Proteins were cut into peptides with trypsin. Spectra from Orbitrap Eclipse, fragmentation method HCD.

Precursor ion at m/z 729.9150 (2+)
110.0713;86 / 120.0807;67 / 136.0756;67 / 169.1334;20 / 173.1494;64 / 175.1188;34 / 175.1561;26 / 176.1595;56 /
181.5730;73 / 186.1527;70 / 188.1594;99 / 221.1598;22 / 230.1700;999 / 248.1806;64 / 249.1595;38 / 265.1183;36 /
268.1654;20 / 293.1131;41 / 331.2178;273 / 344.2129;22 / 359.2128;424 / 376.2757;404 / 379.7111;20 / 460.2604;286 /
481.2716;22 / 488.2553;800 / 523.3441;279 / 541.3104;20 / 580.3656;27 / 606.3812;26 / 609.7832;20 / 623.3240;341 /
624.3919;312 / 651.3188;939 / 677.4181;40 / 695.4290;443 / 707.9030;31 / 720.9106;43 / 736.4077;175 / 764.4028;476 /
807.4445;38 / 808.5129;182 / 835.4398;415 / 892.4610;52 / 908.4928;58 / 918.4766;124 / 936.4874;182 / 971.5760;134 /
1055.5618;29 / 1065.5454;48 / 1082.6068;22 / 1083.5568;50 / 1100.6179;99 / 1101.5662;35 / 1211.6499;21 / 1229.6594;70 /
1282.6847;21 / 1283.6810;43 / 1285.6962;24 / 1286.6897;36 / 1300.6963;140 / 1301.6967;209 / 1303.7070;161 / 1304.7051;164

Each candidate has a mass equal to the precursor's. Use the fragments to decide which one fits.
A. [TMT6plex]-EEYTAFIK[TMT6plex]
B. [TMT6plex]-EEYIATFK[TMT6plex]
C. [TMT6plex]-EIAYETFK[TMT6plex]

The answer is B, [TMT6plex]-EEYIATFK[TMT6plex]. Count of matched b and y ions: 8 for A, 14 for B and 8 for C.

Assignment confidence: 99%
Annotation: imm F (120.0807); imm Y (136.0756); intact tag (230.1700); int EY-CO (265.1183); int EY (293.1131); a1 (331.2178); b1 (359.2128); y1 (376.2757); a2 (460.2604); b2 (488.2553); y2 (523.3441); y3-H2O (606.3812); a3 (623.3240); y3 (624.3919); b3 (651.3188); y4-H2O (677.4181); y4 (695.4290); prec-H2O^2+ (720.9106); a4 (736.4077); b4 (764.4028); a5 (807.4445); y5 (808.5129); b5 (835.4398); a6 (908.4928); b6-H2O (918.4766); b6 (936.4874); y6 (971.5760); a7 (1055.5618); b7-H2O (1065.5454); y7-H2O (1082.6068); b7 (1083.5568); y7 (1100.6179)